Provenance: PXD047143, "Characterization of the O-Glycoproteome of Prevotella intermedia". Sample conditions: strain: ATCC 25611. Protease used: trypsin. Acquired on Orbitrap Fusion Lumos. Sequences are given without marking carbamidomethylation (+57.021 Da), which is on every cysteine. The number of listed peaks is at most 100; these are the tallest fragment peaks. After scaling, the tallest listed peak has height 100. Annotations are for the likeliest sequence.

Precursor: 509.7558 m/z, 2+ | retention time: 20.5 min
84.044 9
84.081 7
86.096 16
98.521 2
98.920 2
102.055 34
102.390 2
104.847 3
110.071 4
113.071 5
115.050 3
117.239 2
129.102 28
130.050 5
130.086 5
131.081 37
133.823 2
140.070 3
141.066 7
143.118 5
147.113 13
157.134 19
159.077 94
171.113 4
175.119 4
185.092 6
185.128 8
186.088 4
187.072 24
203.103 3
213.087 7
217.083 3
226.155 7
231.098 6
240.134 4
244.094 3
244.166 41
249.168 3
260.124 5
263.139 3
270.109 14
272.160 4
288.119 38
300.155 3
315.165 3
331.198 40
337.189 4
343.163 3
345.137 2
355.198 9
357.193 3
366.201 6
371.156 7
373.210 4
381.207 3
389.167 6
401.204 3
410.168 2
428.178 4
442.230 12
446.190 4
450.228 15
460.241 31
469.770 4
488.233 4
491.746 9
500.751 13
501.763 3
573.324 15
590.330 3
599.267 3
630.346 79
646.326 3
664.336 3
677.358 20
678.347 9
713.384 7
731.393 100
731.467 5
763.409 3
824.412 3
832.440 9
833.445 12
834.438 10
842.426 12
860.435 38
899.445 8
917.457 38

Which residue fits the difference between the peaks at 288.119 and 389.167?
The spacing comes out at 101.048. That corresponds to threonine (T), residue mass 101.048.

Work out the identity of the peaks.
y7 at 731.393; b2 at 159.077; y6 at 630.346; y2 at 244.166; y3 at 331.198; y9 at 917.457; b3 at 288.119; y8 at 860.435; a2 at 131.081; immonium E at 102.055; y4 at 460.241; y1-H2O at 129.102; internal GE at 187.072; immonium L/I at 86.096; y5 at 573.324; y9-H2O^2 at 450.228; b3-H2O at 270.109; precursor-H2O^2 at 500.751; y1 at 147.113; y8-H2O at 842.426; y4-H2O at 442.230; immonium E-H2O at 84.044; y9-H2O at 899.445; y7-H2O at 713.384; immonium K-NH3 at 84.081; internal ET-H2O at 213.087; b2-H2O at 141.066; b4-H2O at 371.156; y2-H2O at 226.155; internal ET at 231.098; b4 at 389.167; y7^2 at 366.201; internal SP at 185.092; y1-NH3 at 130.086; internal GI-CO at 143.118; a3 at 260.124; internal TGI at 272.160; b5-H2O at 428.178; internal GI at 171.113; b5 at 446.190; y7-H2O^2 at 357.193; internal ETGI at 401.204; internal ET-CO at 203.103; internal ES at 217.083; internal GIE at 300.155

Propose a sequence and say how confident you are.
TGETGIESPK
Posterior probability: 99%